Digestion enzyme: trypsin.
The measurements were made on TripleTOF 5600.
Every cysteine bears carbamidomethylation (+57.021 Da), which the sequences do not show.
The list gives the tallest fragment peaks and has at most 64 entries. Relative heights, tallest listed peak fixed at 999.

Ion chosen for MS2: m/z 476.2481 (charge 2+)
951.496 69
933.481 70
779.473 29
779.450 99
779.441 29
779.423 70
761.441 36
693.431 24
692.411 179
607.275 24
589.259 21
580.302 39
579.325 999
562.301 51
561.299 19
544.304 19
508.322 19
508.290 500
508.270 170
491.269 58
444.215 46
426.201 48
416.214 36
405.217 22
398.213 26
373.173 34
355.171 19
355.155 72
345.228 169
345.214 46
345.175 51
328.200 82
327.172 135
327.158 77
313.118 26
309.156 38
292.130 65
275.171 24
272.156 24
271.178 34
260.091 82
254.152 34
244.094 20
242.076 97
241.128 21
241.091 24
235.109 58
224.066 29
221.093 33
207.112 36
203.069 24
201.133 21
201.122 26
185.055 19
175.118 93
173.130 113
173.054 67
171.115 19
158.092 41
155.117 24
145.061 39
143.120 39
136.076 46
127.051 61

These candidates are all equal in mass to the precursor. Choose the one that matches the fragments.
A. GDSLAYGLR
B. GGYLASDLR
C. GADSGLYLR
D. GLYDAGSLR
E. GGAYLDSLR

A.

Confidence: near certain, 99%
Identified fragments: 136.076 -> Y immonium; 143.120 -> internal GL-CO; 145.061 -> a2; 158.092 -> y1-NH3; 171.115 -> internal GL; 173.054 -> b2; 173.130 -> internal SL-CO; 175.118 -> y1; 185.055 -> internal DS-H2O; 201.122 -> internal SL; 203.069 -> internal DS; 207.112 -> internal AY-CO; 221.093 -> internal YG; 235.109 -> internal AY; 242.076 -> b3-H2O; 260.091 -> b3; 271.178 -> y2-NH3; 292.130 -> internal AYG; 328.200 -> y3-NH3; 345.228 -> y3; 355.155 -> b4-H2O; 373.173 -> b4; 405.217 -> internal LAYG; 416.214 -> a5; 426.201 -> b5-H2O; 444.215 -> b5; 491.269 -> y4-NH3; 508.290 -> y4; 562.301 -> y5-NH3; 579.325 -> y5; 589.259 -> b6-H2O; 607.275 -> b6; 692.411 -> y6; 761.441 -> y7-H2O; 779.441 -> y7; 951.496 -> p